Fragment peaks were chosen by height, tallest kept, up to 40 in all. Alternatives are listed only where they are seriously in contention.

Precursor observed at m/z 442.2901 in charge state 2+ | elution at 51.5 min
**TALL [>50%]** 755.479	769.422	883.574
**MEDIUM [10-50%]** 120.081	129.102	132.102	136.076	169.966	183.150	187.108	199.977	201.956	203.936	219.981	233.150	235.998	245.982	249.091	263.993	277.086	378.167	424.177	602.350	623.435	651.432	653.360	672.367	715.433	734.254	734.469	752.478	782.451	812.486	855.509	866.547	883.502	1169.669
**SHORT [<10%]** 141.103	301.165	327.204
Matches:
1) KPRLGVTL, probability 0.90
PTMs: none
Chemical formula: C40H74N12O10
Explained intensity: 31%
Bonds covered: 3 of 7
From protein: Transmembrane protein 87A (TMEM87A, Q8NBN3)
Location: 323-330
Species: Homo sapiens
Observed mass: 882.566 Da
Peak identities: 755.479 y7; 883.574 parent; 752.478 b7; 651.432 b6; 132.102 y1; 233.150 y2; 623.435 a6; 734.469 b7-H2O

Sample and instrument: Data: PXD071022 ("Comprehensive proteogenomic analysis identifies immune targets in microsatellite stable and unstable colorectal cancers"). Sample species: Homo sapiens. The peptides were not produced by a protease digestion step. Data acquired on Orbitrap Ascend.